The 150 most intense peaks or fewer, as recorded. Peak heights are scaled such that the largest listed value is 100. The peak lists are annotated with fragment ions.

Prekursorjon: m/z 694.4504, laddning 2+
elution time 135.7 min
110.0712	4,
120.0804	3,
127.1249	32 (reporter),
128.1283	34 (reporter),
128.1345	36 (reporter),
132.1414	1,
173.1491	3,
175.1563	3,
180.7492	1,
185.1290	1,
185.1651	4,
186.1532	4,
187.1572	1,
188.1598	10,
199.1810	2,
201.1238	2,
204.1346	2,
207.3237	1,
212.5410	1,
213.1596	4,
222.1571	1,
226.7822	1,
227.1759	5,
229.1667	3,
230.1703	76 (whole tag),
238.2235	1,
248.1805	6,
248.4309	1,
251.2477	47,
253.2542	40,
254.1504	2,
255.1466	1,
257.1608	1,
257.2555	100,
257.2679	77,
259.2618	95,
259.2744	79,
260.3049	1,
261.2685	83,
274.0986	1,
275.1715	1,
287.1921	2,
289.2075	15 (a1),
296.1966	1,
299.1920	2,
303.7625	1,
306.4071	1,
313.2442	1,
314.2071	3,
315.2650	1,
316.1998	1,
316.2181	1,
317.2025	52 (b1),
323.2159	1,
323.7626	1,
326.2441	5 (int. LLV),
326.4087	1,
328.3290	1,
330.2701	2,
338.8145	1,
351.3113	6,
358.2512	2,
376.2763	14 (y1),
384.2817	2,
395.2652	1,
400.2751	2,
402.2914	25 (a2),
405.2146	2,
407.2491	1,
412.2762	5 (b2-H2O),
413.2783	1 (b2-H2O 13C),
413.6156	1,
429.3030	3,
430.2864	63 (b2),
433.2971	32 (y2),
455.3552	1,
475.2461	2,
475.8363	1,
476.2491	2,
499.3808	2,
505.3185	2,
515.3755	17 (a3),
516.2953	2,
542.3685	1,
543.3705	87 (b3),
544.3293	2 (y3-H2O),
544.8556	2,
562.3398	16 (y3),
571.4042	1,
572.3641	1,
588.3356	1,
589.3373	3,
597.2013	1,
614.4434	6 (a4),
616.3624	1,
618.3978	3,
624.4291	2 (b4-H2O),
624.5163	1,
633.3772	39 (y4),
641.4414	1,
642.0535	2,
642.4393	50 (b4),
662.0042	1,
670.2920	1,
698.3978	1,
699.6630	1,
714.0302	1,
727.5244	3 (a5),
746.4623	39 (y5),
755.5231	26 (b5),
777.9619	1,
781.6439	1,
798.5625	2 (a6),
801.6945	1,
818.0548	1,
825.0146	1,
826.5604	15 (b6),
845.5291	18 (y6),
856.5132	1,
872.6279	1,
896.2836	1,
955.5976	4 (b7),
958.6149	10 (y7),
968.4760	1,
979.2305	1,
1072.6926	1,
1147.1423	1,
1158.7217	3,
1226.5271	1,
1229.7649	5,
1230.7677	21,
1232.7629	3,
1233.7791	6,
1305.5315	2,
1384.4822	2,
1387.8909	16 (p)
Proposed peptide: (+229.16)-SLLVLAEGK(+229.16)
Confidence: 99%
Modifications: a TMT 6/10/11-plex tag on the N-terminus and a TMT 6/10/11-plex tag on K9 | Calculated monoisotopic mass: 1386.8852 Da | Backbone bonds with an ion: 8 of 8 | Protein match: VWFD domain-containing protein (MGAL_10B075027, A0A8B6DL53) | Neutral mass: 1386.886 Da | Order taken from the database: none

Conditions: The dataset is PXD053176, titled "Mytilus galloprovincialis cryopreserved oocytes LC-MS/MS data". This one is from Mytilus galloprovincialis. Conditions of this sample: material: oocytes; multiplexed conditions: seawater control, DMSO 1.5 M, ethylene glycol 1.5 M, each cryoprotectant with flash freezing or monitored slow freezing; fraction: 6. Protease: trypsin. For these measurements the instrument was LTQ Orbitrap Elite.